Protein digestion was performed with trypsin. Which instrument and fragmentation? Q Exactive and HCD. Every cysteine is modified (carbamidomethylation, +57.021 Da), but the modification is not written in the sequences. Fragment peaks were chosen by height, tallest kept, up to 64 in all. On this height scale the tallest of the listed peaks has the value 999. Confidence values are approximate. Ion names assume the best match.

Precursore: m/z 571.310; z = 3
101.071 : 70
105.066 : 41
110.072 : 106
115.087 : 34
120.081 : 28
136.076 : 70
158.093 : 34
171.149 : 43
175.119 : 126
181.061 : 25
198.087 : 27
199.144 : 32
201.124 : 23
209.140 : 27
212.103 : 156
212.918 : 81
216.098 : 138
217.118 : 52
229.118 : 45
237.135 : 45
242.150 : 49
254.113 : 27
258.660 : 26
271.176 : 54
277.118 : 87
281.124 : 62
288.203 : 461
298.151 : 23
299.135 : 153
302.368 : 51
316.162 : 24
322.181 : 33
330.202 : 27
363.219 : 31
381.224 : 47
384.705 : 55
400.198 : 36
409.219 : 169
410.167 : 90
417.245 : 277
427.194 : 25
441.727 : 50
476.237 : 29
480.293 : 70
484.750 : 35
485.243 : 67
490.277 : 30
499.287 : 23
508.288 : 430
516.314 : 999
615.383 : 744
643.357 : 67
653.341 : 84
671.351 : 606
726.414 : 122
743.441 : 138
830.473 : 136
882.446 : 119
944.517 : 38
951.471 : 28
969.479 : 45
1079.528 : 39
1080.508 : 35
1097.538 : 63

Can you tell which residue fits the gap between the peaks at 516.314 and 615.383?
Gap: 99.069 | Match: valine (V) | Residue mass: 99.068

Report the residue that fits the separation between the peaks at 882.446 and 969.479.
Taking the difference yields 87.033, in agreement with serine (S), residue mass 87.032.

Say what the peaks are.
y(1) (175.119), y(2) (288.203), y(3) (417.245), y(4) (516.314), y(4) 2+ (258.660), y(5) (615.383), y(6) (743.441), y(7) (830.473), y(8) (944.517), b(4) (409.219), b(5) (508.288), b(6) (671.351), b(7) 2+ (384.705), b(8) (882.446), b(8) 2+ (441.727), b(9) (969.479), b(9) 2+ (485.243), b(10) (1097.538), y(1)-NH3 (158.093), y(2)-NH3 (271.176), y(4)-NH3 (499.287), y(6)-NH3 (726.414), y(6)-H2O 2+ (363.219), b(5)-H2O (490.277), b(6)-H2O (653.341), b(9)-H2O (951.471), b(9)-H2O 2+ (476.237), b(10)-H2O (1079.528), b(10)-NH3 (1080.508), a(4) (381.224), a(5) (480.293), a(6) (643.357), internal VV-CO (171.149), internal SQ-H2O (198.087), internal VV (199.144), internal SI (201.124), internal HV-CO (209.140), internal PN (212.103), internal SQ (216.098), internal VE (229.118), internal HV (237.135), internal PNS-H2O (281.124), internal PNS (299.135), internal HVY (400.198), internal PNSQ (427.194), imm(Q) (101.071), imm(H) (110.072), imm(Y) (136.076)

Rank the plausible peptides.
ASIHVYPNSQVVELR
Posterior probability: 99%

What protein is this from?
DotD (dotD, O52183), residues 143 to 157 (shared; other genes: 2).